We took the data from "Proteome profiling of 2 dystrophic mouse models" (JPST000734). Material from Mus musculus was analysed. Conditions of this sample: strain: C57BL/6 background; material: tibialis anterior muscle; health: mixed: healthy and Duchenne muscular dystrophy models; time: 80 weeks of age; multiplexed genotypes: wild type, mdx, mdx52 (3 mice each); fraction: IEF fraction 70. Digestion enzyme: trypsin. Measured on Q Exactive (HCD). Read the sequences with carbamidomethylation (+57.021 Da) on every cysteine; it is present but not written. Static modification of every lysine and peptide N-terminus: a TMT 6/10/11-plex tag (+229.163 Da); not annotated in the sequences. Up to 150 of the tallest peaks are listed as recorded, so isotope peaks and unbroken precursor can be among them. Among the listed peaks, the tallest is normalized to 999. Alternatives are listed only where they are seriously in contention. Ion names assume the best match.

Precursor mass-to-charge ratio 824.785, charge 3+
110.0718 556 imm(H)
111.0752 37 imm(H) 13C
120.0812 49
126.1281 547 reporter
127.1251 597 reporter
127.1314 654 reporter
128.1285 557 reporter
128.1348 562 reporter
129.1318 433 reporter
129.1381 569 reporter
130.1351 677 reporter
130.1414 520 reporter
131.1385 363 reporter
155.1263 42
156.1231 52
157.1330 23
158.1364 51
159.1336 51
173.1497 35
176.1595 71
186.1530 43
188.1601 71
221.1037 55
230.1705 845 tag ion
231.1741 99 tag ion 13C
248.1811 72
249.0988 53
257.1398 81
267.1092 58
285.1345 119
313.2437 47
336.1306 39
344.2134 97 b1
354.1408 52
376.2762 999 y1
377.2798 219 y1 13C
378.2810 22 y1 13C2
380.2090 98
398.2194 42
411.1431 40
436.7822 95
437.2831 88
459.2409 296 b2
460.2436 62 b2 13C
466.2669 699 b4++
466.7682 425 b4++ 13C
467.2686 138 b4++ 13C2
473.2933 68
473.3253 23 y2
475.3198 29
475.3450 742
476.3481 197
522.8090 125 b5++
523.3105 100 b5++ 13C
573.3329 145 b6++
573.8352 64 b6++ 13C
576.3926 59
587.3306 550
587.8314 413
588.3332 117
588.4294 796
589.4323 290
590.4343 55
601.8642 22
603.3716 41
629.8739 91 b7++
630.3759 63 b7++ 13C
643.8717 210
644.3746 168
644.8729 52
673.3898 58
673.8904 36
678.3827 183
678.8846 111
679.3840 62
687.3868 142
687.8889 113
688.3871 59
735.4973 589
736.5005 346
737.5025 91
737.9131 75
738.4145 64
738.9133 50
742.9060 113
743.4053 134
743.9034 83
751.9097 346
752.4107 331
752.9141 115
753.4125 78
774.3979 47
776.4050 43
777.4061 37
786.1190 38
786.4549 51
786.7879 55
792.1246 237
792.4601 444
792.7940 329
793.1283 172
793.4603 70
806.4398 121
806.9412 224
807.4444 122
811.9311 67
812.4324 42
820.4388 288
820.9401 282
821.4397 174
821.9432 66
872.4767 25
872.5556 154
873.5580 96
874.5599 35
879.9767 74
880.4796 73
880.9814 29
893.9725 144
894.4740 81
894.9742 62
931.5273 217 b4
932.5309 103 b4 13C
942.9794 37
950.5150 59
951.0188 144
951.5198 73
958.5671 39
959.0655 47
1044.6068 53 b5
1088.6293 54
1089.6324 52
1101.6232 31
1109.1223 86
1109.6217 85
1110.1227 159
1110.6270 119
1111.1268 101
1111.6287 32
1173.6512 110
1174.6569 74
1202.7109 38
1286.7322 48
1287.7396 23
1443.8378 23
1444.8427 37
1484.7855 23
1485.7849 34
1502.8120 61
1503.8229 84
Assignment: NDKN(+0.98)ITLETVCHDPK
Assignment confidence: 99%
Lower-ranked matches: none in contention
Monoisotopic mass: 2471.3299 Da
Backbone bonds with an ion: 8 of 14
Protein: TGF-beta receptor type-2 (Tgfbr2, Q62312)
Organism: Mus musculus
Residues the ladder does not order: K3-N4, E8-D13